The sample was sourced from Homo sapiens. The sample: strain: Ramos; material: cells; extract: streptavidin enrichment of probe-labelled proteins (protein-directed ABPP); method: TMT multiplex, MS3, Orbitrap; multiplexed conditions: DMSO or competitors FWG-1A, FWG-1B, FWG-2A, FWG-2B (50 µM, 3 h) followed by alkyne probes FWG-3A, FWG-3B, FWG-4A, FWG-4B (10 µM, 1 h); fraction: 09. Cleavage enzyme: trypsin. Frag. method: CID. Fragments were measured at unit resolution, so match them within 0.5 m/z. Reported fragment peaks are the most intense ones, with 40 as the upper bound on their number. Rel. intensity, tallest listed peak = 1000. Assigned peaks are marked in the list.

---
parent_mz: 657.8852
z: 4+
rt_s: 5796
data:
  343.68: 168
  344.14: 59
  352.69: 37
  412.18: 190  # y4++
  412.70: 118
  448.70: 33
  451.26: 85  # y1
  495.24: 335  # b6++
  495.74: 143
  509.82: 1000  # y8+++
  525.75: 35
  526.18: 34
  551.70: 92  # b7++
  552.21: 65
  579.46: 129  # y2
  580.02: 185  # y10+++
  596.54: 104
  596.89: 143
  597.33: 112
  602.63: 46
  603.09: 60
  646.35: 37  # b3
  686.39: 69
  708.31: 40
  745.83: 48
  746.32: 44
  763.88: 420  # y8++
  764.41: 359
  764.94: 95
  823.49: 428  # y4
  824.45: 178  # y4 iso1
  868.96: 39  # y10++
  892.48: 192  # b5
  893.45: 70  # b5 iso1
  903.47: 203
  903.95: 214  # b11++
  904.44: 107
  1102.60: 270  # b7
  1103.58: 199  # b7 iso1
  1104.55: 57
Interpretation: (tmtpro)-VLEMDPLPSSK(tmtpro)PFQK(tmtpro)
Posterior probability: 99%
Mass error: -2.3 ppm; Backbone bonds with an ion: 7 of 14; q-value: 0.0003; Protein: Spermatid perinuclear RNA-binding protein (STRBP, Q96SI9); Residues whose order the peaks leave open: V1-E3, M4-D5, P8-K11, P12-F13